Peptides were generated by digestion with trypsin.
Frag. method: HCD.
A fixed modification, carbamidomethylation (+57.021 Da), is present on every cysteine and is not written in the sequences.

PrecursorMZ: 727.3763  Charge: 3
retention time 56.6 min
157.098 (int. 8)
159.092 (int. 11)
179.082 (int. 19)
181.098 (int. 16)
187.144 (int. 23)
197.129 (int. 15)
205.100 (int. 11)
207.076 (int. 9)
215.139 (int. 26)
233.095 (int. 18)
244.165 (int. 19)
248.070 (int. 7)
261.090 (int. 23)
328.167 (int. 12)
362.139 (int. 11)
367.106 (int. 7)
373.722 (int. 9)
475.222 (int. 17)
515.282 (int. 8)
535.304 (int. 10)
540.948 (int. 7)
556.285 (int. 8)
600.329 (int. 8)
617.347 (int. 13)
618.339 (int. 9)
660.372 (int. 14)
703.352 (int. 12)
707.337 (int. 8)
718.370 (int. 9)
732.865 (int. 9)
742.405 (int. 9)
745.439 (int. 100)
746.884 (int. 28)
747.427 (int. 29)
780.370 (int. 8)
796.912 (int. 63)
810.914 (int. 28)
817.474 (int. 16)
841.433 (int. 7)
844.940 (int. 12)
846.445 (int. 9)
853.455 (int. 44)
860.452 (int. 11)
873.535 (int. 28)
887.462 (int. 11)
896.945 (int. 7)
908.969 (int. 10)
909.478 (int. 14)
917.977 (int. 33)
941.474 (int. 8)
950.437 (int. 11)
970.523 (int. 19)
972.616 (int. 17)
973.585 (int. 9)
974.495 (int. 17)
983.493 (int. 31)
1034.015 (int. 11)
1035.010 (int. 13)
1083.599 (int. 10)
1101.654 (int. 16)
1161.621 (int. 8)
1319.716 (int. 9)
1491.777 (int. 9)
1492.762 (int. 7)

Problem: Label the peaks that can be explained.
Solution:
- y6, 745.439
- y14²⁺, 796.912
- y15²⁺, 853.455
- y16²⁺, 917.977
- y17²⁺, 983.493
- y7, 873.535
- b2, 215.139
- a2, 187.144
- internal ME, 261.090
- internal TM, 233.095
- b4, 475.222
- y17-H2O²⁺, 974.495
- y8, 972.616
- y9, 1101.654
- b2-H2O, 197.129
- y16-H2O²⁺ iso1, 909.478
- y11²⁺, 660.372
- b3-H2O, 328.167
- y15-NH3²⁺, 844.940
- y18²⁺, 1034.015
- internal TM-CO, 205.100
- internal TME, 362.139
- y4, 535.304
- y16-H2O²⁺, 908.969
- y13, 1491.777
- y11, 1319.716

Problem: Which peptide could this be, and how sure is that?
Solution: LTMELTGDSMEVKPIMTRK
Estimated probability: 99%
Other possibilities: n/a